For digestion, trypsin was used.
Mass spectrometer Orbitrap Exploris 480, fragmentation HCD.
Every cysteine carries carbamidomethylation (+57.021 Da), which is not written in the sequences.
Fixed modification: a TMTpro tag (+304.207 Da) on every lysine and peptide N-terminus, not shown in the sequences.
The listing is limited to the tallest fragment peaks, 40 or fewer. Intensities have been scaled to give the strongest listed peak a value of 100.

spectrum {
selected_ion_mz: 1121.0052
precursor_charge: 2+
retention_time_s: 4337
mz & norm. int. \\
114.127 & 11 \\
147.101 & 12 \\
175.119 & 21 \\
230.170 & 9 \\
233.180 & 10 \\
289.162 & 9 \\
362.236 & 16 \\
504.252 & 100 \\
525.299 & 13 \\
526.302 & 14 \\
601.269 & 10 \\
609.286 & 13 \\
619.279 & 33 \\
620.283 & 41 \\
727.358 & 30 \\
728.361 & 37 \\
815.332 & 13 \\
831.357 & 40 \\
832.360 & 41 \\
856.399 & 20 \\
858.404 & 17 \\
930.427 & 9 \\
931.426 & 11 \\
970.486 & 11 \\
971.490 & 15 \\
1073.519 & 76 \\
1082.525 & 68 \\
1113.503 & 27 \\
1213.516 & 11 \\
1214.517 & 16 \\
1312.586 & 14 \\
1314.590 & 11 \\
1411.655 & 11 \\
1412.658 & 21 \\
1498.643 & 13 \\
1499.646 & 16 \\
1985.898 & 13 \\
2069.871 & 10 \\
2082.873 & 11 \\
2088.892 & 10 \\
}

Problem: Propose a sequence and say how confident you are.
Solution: GYSDEIY[Phospho]VVPDDSQNR - 99%

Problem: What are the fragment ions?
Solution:
y4: 504.252
y7 isotope: 832.360
y7: 831.357
y5: 619.279
b4: 727.358
y1: 175.119
b5: 856.399
b1: 362.236
b2: 525.299
y5-H2O: 601.269
y2: 289.162
y8: 930.427